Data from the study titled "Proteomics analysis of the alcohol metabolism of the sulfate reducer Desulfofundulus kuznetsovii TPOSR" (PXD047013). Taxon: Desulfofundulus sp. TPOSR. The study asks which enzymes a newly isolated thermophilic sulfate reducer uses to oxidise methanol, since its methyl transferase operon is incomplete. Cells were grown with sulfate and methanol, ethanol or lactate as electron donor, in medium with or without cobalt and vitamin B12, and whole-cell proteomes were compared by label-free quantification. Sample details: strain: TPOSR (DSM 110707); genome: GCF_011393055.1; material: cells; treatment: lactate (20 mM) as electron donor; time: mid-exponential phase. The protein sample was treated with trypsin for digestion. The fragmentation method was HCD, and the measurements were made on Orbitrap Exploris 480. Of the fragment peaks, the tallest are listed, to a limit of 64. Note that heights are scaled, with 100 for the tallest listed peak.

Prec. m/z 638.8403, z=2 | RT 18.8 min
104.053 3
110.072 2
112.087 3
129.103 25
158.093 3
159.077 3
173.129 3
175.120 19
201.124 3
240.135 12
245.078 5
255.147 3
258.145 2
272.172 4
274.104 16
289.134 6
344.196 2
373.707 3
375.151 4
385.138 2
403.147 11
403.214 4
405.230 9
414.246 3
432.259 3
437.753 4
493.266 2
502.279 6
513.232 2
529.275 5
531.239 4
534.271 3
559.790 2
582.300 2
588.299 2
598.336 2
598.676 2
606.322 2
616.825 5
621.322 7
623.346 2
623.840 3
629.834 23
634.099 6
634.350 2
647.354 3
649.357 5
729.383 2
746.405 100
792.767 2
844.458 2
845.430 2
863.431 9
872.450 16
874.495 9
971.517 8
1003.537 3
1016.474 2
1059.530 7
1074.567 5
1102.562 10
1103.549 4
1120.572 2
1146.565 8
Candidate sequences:
1. LSGRDTLEVMR (0.99)
Modifications: none; Elemental formula: C52H93N17O18S; Precursor mass error: +4.3 ppm; Share of listed intensity explained: 38%; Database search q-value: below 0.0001; Measured neutral mass: 1275.666 Da; Order not fixed by the main ion series: none
Matched peaks: y1 (175.120); y3 (405.230); y4 (534.271); y5 (647.354); y7 (863.431); y10 2+ (582.300); b2 (201.124); b3 (258.145); b4 (414.246); b5 (529.275); b8 (872.450); b9 (971.517); b10 (1102.562); y1-NH3 (158.093); y2-NH3 (289.134); y7-H2O (845.430); y9-NH3 (1059.530); y10-NH3 (1146.565); b3-H2O (240.135); a2 (173.129); a8 (844.458); a10 (1074.567); precursor-H2O 2+ (629.834); imm M (104.053); imm R-NH3 (112.087)
Probably mixed in: TGDEKPFVMPR/2 at m/z 638.82, with b2 (159.077); y2 (272.172); b3 (274.104); b4 (403.147); y3 (403.214); y4 (502.279); b5 (531.239); y6 (746.405); y7 (874.495); y8 (1003.537)